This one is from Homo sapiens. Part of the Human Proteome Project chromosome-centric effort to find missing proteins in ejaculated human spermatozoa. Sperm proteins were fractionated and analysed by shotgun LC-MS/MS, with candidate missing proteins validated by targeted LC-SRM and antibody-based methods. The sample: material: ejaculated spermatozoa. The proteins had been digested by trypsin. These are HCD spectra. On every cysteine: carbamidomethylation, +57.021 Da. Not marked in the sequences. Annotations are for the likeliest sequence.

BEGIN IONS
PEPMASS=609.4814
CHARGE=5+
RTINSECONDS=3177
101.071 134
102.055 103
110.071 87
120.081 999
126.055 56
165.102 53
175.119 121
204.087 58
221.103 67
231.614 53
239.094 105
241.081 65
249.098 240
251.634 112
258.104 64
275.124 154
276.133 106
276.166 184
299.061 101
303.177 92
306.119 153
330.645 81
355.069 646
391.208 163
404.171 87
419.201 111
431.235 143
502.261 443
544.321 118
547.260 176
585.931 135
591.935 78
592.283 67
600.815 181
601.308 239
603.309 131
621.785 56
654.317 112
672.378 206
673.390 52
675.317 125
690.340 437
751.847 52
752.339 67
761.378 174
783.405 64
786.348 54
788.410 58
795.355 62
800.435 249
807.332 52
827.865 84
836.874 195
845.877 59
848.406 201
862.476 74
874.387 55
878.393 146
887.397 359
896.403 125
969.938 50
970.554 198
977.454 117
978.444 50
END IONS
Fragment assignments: 175.12 -> y1 +R, 276.17 -> y2 +T, 502.26 -> y4 +PE, 251.63 -> y4^2, 603.31 -> y5 +T, 690.34 -> y6 +S, 761.38 -> y7 +A, 848.41 -> y8 +S, 977.45 -> y9 +E, 275.12 -> b2 +HH, 807.33 -> b7, 404.17 -> b7^2, 621.79 -> b11^2, 751.85 -> b13^2 +PY, 795.36 -> b14^2 +S, 845.88 -> b15^2 +T, 896.40 -> b16^2 +T, 969.94 -> b17^2 +F, 330.65 -> b6-18^2, 786.35 -> b14-18^2, 836.87 -> b15-18^2, 887.40 -> b16-18^2, 276.13 -> int(FQ), 101.07 -> imm Q, 102.06 -> imm E, 110.07 -> imm H, 120.08 -> imm F
Putative peptide: HHSQSTEVQAHPYSTTFQESASTPETR
Match confidence: near certain, 99%
Also possible: none
Chemical formula: C128H191N39O48
Monoisotopic mass: 3042.3704 Da
Error: +0.1 ppm
Intensity explained: 50%
Source protein: Tektin-4 (TEKT4, Q8WW24)
Taxon: Homo sapiens
Neutral mass: 3042.371 Da
Order not fixed by the main ion series: S3-E7, V8-H11, P12-Y13, P24-E25